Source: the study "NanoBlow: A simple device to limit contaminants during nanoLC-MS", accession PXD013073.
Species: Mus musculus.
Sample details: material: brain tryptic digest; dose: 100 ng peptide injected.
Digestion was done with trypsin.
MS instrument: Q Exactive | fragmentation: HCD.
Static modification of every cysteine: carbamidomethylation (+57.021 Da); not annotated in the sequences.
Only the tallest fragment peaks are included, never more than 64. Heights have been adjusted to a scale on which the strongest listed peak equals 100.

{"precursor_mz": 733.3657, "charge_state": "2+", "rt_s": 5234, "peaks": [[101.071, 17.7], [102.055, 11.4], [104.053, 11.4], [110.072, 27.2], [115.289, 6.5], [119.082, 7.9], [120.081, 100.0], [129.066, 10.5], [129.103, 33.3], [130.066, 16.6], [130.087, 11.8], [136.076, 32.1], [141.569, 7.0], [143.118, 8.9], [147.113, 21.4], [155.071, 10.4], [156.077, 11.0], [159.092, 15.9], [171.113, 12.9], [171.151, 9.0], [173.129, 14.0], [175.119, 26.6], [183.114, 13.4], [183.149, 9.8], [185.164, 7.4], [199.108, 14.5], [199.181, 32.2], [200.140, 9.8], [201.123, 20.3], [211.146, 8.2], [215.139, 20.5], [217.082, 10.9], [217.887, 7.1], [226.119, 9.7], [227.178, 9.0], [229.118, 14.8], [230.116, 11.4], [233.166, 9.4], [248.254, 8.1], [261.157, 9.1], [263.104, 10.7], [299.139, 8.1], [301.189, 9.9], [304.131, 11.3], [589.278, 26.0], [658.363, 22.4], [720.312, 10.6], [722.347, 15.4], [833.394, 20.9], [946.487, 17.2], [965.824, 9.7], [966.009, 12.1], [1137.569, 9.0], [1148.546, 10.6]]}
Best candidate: LGFSDIIMPGEMR
Reliability: 0.99
Close rivals: nothing close
Bonds covered: 6 of 12; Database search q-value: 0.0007; From protein: Dedicator of cytokinesis protein 4 (Dock4, P59764); Species: Mus musculus; Measured neutral mass: 1464.717 Da; Stretches of unproven order: L1-G2, S4-D5, P9-M12
Assigned peaks: 102.06 is imm(E) | 104.05 is imm(M) | 120.08 is imm(F) | 143.12 is a2+ | 171.11 is b2+ | 175.12 is y1+ | 589.28 is y5+ | 720.31 is y6+ | 946.49 is y8+ | 1148.55 is y10+